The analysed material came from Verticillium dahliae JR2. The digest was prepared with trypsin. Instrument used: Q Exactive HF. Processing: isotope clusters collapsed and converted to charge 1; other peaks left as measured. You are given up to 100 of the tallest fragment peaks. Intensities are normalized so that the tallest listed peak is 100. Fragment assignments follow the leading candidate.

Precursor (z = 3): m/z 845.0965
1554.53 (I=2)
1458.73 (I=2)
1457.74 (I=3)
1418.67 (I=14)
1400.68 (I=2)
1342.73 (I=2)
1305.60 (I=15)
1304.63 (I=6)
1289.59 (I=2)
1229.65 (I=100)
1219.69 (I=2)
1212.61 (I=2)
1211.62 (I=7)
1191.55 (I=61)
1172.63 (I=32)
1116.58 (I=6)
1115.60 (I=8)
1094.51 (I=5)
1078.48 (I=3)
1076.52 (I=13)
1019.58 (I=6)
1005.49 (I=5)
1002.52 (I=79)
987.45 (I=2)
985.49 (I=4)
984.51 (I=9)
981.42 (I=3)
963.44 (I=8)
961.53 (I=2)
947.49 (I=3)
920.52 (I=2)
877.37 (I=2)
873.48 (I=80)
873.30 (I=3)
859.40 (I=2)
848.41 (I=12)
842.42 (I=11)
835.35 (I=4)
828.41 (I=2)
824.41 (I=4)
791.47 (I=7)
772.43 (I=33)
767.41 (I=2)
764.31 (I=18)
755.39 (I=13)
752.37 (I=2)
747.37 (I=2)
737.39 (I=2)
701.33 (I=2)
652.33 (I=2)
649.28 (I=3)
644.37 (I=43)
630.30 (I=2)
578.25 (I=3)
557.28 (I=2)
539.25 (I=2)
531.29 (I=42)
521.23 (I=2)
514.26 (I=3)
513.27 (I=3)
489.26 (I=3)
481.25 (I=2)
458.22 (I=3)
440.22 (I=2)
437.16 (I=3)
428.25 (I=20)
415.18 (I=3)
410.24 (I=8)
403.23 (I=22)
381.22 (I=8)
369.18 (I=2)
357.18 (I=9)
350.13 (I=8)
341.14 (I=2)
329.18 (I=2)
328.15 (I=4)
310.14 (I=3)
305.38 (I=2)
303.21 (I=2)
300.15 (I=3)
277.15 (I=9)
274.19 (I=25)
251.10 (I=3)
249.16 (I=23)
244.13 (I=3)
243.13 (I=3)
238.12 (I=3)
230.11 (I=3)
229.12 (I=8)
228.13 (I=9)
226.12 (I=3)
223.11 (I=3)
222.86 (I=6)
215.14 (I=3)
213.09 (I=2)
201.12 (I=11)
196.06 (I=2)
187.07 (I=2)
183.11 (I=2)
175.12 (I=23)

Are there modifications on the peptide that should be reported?
Negative.

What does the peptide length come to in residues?
23 amino acid residues.

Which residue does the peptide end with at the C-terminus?
R = arginine.

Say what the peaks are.
175.12	y1
274.19	y2
403.23	y3
531.29	y4
644.37	y5
772.43	y6
873.48	y7
1002.52	y8
1115.60	y9
1172.63	y10
1229.65	y11
1342.73	y12
1457.74	y13
229.12	b2
428.25	b4
755.39	b7
842.42	b8
1005.49	b9
1076.52	b10
1191.55	b11
1304.63	b12
1418.67	b14
513.27	y4-H2O
514.26	y4-NH3
984.51	y8-H2O
985.49	y8-NH3
1211.62	y11-H2O
1212.61	y11-NH3
410.24	b4-H2O
737.39	b7-H2O
824.41	b8-H2O
1400.68	b14-H2O
701.33	b14-NH3^2+
201.12	a2
187.07	int AD
215.14	int LE-CO
223.11	int SY-CO
228.13	int IGG
230.11	int TQ
243.13	int LE
244.13	int DK
251.10	int SY
300.15	int ADI
310.14	int PTE-H2O
328.15	int PTE
350.13	int YAD
357.18	int QEV
415.18	int PTES
437.16	int SYAD
649.28	int PTESYA

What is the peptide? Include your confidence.
LDKAPTESYADIGGLETQIQEVR
Reliability: 99%